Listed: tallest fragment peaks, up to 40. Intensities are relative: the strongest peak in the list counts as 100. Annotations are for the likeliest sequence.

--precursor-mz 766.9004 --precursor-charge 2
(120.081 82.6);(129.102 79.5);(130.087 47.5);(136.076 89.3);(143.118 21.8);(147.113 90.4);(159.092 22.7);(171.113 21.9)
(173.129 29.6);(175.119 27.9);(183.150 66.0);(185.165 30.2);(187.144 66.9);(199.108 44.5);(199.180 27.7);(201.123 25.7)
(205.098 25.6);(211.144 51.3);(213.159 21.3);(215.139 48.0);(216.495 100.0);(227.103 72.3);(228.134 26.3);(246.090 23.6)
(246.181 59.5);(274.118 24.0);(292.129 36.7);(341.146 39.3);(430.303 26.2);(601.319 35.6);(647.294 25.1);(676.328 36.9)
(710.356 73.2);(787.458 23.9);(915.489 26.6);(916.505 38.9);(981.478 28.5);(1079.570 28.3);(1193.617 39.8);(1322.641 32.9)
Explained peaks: 147.113 y1 +K, 246.181 y2 +V, 430.303 y4 +AL, 787.458 y7 +ELN[Deamidated], 916.505 y8 +E, 1079.570 y9 +Y, 1193.617 y10 +N, 1322.641 y11 +E, 710.356 y12++ +P, 211.144 b2 +LP, 129.102 y1-H2O, 130.087 y1-NH3, 183.150 a2, 341.146 internal PEN, 136.076 imm. Y
Likeliest peptide: LPENYEELN[Deamidated]ALVK
Posterior probability: 95%
Modified residues: deamidation on N9 | Monoisotopic mass: 1531.7770 Da | Error: +6.0 ppm | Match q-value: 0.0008 | From protein: Carboxypeptidase B (Cpb1, B2RS76) | Residues: 318-330 | Precursor neutral mass: 1531.786 Da | Order taken from the database: E7-N9, A10-L11

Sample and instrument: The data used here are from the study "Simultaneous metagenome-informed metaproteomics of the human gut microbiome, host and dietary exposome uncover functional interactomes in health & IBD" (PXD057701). Organisms in this study: Homo sapiens and Mus musculus. The enzyme used for digestion was trypsin. Note that fragmentation was by HCD.